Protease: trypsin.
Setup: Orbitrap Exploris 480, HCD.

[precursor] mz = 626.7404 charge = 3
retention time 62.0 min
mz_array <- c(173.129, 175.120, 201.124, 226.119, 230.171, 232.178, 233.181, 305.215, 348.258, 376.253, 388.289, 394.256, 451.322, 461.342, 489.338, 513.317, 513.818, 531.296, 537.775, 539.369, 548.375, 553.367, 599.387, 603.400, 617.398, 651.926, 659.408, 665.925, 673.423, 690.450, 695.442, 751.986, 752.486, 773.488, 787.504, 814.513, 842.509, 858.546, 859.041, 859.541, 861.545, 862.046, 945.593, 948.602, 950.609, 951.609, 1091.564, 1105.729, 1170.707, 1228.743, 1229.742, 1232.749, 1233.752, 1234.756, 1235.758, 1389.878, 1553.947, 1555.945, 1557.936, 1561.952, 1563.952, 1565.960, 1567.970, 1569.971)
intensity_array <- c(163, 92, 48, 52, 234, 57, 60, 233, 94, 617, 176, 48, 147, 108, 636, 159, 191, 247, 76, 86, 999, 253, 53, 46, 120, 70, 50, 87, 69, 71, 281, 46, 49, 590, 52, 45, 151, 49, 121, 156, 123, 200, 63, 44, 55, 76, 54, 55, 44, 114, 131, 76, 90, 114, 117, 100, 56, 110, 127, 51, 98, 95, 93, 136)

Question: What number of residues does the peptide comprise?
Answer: Peptide length = 9 residues.

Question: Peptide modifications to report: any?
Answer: Yes, this peptide has a TMTpro tag on the N-terminus, a TMTpro tag on K5 and a TMTpro tag on K9.

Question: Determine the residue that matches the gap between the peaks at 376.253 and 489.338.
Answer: Gap of 113.085 observed, consistent with residue mass 113.084 for leucine or isoleucine (L/I).

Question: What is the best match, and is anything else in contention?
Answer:
1. [TMTpro]-AIPSK[TMTpro]PQPK[TMTpro] 0.99

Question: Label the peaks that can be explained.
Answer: [(548.375, "y2"), (489.338, "b2"), (376.253, "b1"), (773.488, "y4"), (695.442, "y7^2"), (553.367, "b5^2"), (305.215, "intact tag"), (842.509, "int PSK[TMTpro]PQ"), (451.322, "y1"), (617.398, "int PSK[TMTpro]"), (461.342, "a2"), (1389.878, "y7"), (348.258, "a1"), (665.925, "b7^2"), (673.423, "b4"), (1105.729, "b5"), (599.387, "int PSK[TMTpro]-H2O"), (226.119, "int PQ"), (659.408, "y3-NH3"), (752.486, "y8^2 isotope"), (603.400, "y5^2"), (751.986, "y8^2")]

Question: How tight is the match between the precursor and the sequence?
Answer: The calculated m/z equals 626.7379; accordingly, the error equals +3.9 ppm.

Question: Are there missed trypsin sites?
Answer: Zero.

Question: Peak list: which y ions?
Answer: y1, y2, y4, y5, y7 and y8.

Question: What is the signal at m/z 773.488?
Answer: m/z 773.488 is y4: the last 4 residues (PQPK), charge 1+.